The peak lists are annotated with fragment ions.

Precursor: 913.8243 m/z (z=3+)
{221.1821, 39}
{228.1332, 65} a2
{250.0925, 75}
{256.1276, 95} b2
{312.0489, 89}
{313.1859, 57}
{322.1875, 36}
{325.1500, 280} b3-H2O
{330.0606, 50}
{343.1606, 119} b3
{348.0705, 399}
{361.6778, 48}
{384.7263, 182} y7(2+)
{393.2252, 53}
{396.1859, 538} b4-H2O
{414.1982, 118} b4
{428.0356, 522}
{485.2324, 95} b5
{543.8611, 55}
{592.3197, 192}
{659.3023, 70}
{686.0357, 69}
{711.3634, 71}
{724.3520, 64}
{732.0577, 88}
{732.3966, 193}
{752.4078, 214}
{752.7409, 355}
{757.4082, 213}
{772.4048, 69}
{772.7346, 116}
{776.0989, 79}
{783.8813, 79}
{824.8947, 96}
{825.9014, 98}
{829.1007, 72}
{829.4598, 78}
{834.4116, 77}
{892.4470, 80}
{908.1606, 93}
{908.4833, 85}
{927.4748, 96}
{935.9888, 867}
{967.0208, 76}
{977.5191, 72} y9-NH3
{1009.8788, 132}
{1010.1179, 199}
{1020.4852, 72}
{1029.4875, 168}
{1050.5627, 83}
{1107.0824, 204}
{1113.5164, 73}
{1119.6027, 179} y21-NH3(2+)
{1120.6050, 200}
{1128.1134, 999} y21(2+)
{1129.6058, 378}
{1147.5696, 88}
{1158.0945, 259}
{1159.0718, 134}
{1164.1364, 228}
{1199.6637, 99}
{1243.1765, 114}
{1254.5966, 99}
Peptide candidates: {"(+27.99)-NISAAPLIAETSRPAPQPEPARPTAR": "40%"}
Observed mass: 2738.451 Da

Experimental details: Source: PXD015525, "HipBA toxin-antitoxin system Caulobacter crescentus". Sample organism: Caulobacter vibrioides NA1000. Sample details: strain: NA1000; material: cells; genotype: wild type; time: exponential phase; medium: PYE; extract: SCX fraction, IMAC phosphopeptide enrichment. Digestion enzyme: trypsin. Fragmentation by HCD; spectra measured on Q Exactive.